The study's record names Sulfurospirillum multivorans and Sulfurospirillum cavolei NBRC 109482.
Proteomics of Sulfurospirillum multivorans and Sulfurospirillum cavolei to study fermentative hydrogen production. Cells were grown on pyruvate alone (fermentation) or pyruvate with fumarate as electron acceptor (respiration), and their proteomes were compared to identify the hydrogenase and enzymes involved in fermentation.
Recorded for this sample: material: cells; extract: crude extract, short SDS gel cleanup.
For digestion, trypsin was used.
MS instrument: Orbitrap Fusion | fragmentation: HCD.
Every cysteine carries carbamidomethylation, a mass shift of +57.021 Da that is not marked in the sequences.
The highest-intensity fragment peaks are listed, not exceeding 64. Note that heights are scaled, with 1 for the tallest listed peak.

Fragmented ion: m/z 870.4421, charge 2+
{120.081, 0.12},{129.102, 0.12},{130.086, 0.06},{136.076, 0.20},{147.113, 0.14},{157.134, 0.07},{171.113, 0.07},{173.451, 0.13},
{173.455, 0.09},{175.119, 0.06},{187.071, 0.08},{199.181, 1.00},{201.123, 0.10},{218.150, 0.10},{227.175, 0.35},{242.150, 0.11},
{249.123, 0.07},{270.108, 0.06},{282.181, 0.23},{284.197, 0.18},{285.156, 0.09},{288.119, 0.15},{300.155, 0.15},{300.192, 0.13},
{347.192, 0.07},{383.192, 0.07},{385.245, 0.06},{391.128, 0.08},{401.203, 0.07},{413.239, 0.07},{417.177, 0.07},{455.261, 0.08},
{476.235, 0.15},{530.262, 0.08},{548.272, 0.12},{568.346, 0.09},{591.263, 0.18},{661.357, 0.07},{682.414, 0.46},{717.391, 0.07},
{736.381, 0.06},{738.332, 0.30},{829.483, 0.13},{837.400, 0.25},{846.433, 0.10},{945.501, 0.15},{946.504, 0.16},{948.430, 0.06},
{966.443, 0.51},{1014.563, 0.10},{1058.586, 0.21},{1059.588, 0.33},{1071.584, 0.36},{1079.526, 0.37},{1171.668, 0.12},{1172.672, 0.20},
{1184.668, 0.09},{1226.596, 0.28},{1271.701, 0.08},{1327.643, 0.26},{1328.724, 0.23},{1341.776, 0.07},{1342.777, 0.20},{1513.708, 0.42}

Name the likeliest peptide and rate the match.
#1 IIGETFIEVFDEEAK, 99%

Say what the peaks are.
120.081 is Imm-F; 129.102 is y1-H2O; 130.086 is y1-NH3; 147.113 is y1; 171.113 is IG internal; 187.071 is GE internal; 199.181 is a2; 201.123 is y2-NH3; 218.150 is y2; 227.175 is b2; 249.123 is TF internal; 270.108 is GET-H2O internal; 284.197 is b3; 288.119 is GET internal; 300.155 is IGE internal; 347.192 is y3; 385.245 is a4; 401.203 is IGET internal; 413.239 is b4; 476.235 is y4; 591.263 is y5; 661.357 is b6; 738.332 is y6; 837.400 is y7; 948.430 is y8-H2O; 966.443 is y8; 1079.526 is y9; 1226.596 is y10; 1327.643 is y11; 1513.708 is y13
Further peaks fit a co-eluting peptide: VSLLGSLGGQFPPDLIK, charge 2, m/z 871.00; its peaks: 300.192 is b3; 682.414 is y6; 829.483 is y7; 1014.563 is y9; 1059.588 is b11; 1071.584 is y10; 1184.668 is y11; 1271.701 is y12; 1328.724 is y13